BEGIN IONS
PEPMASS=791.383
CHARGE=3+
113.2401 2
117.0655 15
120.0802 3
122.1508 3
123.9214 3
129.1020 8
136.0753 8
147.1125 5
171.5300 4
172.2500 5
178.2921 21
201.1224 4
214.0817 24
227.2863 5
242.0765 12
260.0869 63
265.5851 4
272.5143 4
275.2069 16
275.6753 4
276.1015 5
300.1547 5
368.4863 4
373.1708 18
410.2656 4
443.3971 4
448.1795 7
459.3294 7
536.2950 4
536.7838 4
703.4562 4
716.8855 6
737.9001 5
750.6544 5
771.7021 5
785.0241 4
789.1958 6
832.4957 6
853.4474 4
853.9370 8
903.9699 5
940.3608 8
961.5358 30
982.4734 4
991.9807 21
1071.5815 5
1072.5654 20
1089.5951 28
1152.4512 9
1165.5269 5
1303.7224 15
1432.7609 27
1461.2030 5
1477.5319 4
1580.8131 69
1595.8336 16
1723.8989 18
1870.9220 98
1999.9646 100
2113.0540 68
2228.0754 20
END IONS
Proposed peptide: [Carbamidomethyl]-SDLEM[Oxidation]QYETLQEELMALKK - fair; else SD[Carbamidomethyl]LEM[Oxidation]QYETLQEELMALKK - speculative
Protein's organism: Homo sapiens
Measured neutral mass: 2371.127 Da
Fragment ions, taking the likeliest candidate: 1999.9646 (y16); 1870.9220 (y15); 2113.0540 (y17); 260.0869 (b2); 961.5358 (y8); 1089.5951 (y9); 1432.7609 (y12); 991.9807 (y16-NH3++); 1072.5654 (y9-NH3); 2228.0754 (y18); 1723.8989 (y14); 373.1708 (b3); 275.2069 (y2); 1595.8336 (y13); 117.0655 (a1); 1303.7224 (y11); 242.0765 (b2-H2O); 1152.4512 (b9-H2O); 853.9370 (y14-NH3++); 940.3608 (b7); 136.0753 (immonium Y); 129.1020 (y1-H2O); 459.3294 (y4); 832.4957 (y7); 716.8855 (y12++); 1071.5815 (y9-H2O); 147.1125 (y1); 276.1015 (internal M[Oxidation]Q); 536.2950 (y9-H2O++); 853.4474 (y14-H2O++); 703.4562 (y6); 536.7838 (y9-NH3++)

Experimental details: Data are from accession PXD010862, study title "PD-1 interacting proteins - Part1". The sample under study is from Mus musculus. The study identifies proteins interacting with the coinhibitory receptor PD-1 in primary mouse CD4+ effector T cells by affinity purification of endogenously Twin-Strep-tagged PD-1 followed by mass spectrometry. Cells from PD-1-OST knock-in mice and from wild-type control mice were left unstimulated or treated with pervanadate for 2, 5 or 15 min, in three independent biological replicates. The sample: material: CD4+ effector T cells; extract: Strep-Tactin affinity purification of PD-1 complexes. The sample was digested using trypsin. Tandem mass spectra were obtained on Orbitrap Fusion Lumos. Processing: isotope clusters collapsed and converted to charge 1; other peaks left as measured.